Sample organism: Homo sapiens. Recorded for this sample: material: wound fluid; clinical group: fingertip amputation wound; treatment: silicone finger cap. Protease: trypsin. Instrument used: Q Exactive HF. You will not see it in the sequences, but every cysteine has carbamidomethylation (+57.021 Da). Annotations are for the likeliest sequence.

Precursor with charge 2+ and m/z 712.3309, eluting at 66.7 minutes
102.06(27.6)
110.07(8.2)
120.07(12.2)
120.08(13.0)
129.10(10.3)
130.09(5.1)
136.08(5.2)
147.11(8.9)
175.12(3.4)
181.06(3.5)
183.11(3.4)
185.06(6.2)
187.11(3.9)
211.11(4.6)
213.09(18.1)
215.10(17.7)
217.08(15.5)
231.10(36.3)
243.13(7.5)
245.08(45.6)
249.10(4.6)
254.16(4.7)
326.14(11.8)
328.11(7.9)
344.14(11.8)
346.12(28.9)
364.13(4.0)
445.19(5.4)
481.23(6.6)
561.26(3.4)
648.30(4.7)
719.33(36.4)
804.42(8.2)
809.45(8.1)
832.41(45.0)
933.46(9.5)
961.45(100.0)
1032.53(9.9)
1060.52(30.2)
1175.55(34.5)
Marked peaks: 102.06 y1-H2O, 120.07 y1, 120.08 immonium F, 187.11 internal VD-CO, 215.10 internal VD, 217.08 internal DE-CO, 231.10 y2-H2O, 243.13 internal LE, 245.08 internal DE, 249.10 y2, 254.16 b2, 326.14 internal EVD-H2O, 344.14 internal EVD, 346.12 y3-H2O, 364.13 y3, 445.19 y4-H2O, 481.23 b8^2+, 561.26 b4, 648.30 b5, 719.33 b6, 804.42 a7, 832.41 b7, 933.46 a8, 961.45 b8, 1032.53 a9, 1060.52 b9, 1175.55 b10
Putative IDs:
1. RPCFSALEVDET (firm, 99%)
Modified residues: only the fixed ones; Theoretical neutral mass: 1422.6449 Da; Intensity explained: 85%; Species: Homo sapiens; Termini: one end was not made by the enzyme; Residues the ladder does not order: R1-P2, C3-F4